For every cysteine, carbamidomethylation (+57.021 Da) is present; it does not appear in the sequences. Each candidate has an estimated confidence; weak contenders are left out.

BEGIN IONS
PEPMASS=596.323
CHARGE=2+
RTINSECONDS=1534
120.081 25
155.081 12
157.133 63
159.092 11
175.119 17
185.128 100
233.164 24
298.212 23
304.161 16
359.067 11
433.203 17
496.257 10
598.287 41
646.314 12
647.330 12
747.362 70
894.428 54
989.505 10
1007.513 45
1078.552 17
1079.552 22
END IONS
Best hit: IALFTNVEER, 99%
Bonds covered: 8 of 9 | Neutral mass: 1190.631 Da | Order taken from the database: N6-V7
Annotated peaks:
120.081	imm(F)
157.133	a2
175.119	y1
185.128	b2
298.212	b3
304.161	y2
433.203	y3
646.314	y5
747.362	y6
894.428	y7
989.505	y8-H2O
1007.513	y8
1078.552	y9
1079.552	y9 isotope

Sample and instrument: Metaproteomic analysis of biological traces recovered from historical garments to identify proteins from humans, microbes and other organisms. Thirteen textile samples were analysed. The sample: material: biological traces on historical clothing; extract: SDS-PAGE single band, trypsin digest. Digestion protease: trypsin. Tandem mass spectra were obtained on Orbitrap Astral.